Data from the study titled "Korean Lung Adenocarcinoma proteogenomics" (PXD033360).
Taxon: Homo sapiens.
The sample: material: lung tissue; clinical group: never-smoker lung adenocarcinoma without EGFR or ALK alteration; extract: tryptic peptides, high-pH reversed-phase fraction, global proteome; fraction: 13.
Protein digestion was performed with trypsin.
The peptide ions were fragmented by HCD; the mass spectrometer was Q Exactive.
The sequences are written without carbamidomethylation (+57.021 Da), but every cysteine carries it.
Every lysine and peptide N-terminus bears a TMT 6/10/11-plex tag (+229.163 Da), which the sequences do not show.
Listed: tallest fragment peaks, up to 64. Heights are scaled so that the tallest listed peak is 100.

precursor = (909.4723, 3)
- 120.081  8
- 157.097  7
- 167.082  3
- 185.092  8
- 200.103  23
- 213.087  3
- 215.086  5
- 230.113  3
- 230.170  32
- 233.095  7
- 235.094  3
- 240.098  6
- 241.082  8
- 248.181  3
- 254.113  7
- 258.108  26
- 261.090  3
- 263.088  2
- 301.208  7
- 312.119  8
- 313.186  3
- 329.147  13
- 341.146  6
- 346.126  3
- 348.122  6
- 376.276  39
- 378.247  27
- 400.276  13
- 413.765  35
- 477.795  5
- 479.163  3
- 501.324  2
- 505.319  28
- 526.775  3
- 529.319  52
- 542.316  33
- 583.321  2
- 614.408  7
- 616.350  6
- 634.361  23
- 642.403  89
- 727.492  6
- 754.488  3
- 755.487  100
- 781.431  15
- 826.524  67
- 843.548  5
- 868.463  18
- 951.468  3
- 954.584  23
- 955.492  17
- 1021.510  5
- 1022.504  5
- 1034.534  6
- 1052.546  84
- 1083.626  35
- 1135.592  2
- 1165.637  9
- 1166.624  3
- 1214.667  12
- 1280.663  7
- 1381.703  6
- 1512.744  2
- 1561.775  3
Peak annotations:
376.276 → y1
505.319 → y2
634.361 → y3
781.431 → y4
868.463 → y5
955.492 → y6
1052.546 → y7
526.775 → y7(2+)
1165.637 → y8
583.321 → y8(2+)
1280.663 → y9
1381.703 → y10
1512.744 → y11
301.208 → b1
400.276 → b2
529.319 → b3
642.403 → b4
755.487 → b5
826.524 → b6
954.584 → b7
1083.626 → b8
1214.667 → b9
1561.775 → b12
616.350 → y3-H2O
1034.534 → y7-H2O
501.324 → a3
614.408 → a4
727.492 → a5
157.097 → internal-PS-CO
167.082 → internal-PS-H2O
185.092 → internal-PS
200.103 → internal-AQ
215.086 → internal-MT-H2O
230.113 → internal-QE-CO
233.095 → internal-MT
235.094 → internal-MM-CO
240.098 → internal-QE-H2O
258.108 → internal-QE
261.090 → internal-EM
263.088 → internal-MM
313.186 → internal-LAQ
329.147 → internal-AQE
348.122 → internal-MTD
479.163 → internal-MMTD
120.081 → imm(F)
230.170 → tag ion
Sequences that fit:
1) AVEILAQEMMTDLPSSFEEK	very high, 99%
PTMs: only the fixed ones; Explained intensity: 84%; Bonds covered: 19 of 19; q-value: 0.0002; Protein: Sterol carrier protein 2 (SCP2, P22307); Observed mass: 2725.395 Da; Order not fixed by the main ion series: none